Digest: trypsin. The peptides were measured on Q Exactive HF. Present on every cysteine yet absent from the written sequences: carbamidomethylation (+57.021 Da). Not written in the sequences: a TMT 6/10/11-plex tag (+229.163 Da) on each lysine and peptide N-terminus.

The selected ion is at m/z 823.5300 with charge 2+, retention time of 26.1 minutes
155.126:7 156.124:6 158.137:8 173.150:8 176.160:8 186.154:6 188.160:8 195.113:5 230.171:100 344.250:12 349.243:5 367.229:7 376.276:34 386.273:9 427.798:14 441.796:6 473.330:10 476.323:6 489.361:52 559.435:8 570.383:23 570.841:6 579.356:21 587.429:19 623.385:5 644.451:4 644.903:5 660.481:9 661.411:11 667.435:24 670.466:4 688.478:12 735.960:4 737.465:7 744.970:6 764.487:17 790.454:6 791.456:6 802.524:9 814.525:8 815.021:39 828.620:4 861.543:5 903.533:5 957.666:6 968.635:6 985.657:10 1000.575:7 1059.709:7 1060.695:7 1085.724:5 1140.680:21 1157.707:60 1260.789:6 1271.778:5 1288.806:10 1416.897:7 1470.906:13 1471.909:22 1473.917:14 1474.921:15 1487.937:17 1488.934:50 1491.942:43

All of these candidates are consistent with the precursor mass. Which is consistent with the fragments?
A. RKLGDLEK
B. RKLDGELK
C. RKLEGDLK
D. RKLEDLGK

C (RKLEGDLK). Ion matches (b and y): 5 for A, 8 for B, 10 for C and 7 for D.

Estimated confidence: very likely, 90%
Fragment ions:
intact tag 230.171
y1 376.276
b1 386.273
y2 489.361
b6-17^2+ 570.841
b6^2+ 579.356
y4 661.411
y5 790.454
parent-18^2+ 814.525
parent-17^2+ 815.021
a3 828.620
y6 903.533
a4 957.666
b4-17 968.635
b4 985.657
b6-17 1140.680
b6 1157.707
y7 1260.789